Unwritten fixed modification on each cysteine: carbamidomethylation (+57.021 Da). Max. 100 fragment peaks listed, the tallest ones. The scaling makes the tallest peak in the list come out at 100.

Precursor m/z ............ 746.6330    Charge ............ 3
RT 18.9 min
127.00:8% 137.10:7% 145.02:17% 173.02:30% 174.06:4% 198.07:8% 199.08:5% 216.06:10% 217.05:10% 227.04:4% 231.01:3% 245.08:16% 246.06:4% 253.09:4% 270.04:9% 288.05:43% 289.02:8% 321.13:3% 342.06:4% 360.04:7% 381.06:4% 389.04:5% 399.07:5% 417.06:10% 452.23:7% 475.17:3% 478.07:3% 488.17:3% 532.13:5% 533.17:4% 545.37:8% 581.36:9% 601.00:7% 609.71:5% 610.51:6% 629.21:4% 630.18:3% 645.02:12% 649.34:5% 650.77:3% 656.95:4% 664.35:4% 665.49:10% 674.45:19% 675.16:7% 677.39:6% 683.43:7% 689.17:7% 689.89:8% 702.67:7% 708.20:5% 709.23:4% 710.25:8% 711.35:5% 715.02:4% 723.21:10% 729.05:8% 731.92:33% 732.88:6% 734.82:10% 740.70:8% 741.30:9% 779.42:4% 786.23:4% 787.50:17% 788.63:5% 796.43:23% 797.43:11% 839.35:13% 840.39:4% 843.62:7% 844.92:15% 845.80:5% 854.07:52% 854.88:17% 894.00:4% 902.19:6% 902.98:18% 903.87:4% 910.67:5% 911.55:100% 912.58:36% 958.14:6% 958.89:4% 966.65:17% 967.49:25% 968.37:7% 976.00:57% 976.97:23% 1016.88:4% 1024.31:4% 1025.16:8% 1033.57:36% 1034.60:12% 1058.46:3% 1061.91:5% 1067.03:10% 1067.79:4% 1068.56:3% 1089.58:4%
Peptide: DGDEDDEDEENK[Label:13C(6)15N(2)]EEEMR[Label:13C(6)15N(4)]K[Label:13C(6)15N(2)]
ID confidence: 99%
Modified residues: a heavy SILAC label on K12, a heavy SILAC label on R17 and a heavy SILAC label on K18; Molecular formula: C66[13C]18H130N16[15N]8O44S; Calculated monoisotopic mass: 2236.8760 Da; Share of listed intensity explained: 52%; Protein match: Ribosomal RNA-processing protein 1 (RRP1, P35178); Residues: 187-204; Neutral mass: 2236.877 Da; Order not shown by the fragments: N11-K12, R17-K18
Ions assigned:
321.13	y2
452.23	y3
581.36	y4
710.25	y5
839.35	y6
1089.58	y8
545.37	y8^2
674.45	y10^2
731.92	y11^2
796.43	y12^2
854.07	y13^2
911.55	y14^2
976.00	y15^2
1033.57	y16^2
1061.91	y17^2
173.02	b2
288.05	b3
417.06	b4
532.13	b5
137.10	y1-H2O
665.49	y10-H2O^2
787.50	y12-H2O^2
844.92	y13-H2O^2
270.04	b3-H2O
399.07	b4-H2O
145.02	a2
740.70	prec-H2O^3
711.35	y5+i
840.39	y6+i

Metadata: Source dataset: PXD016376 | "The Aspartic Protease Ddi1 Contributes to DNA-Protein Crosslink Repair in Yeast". Sample organism: Saccharomyces cerevisiae. The study asks whether the conserved aspartic protease Ddi1 helps repair DNA-protein crosslinks in budding yeast. Chromatin from yeast lacking WSS1 and DDI1, complemented with either wild-type DDI1 or the protease-dead ddi1-D220A and treated with hydroxyurea, was compared by SILAC proteomics. Sample details: material: chromatin fraction. The proteins underwent trypsin digestion. These are HCD spectra acquired on Orbitrap Fusion. Fragment masses are of low resolution, good to about 0.5 m/z.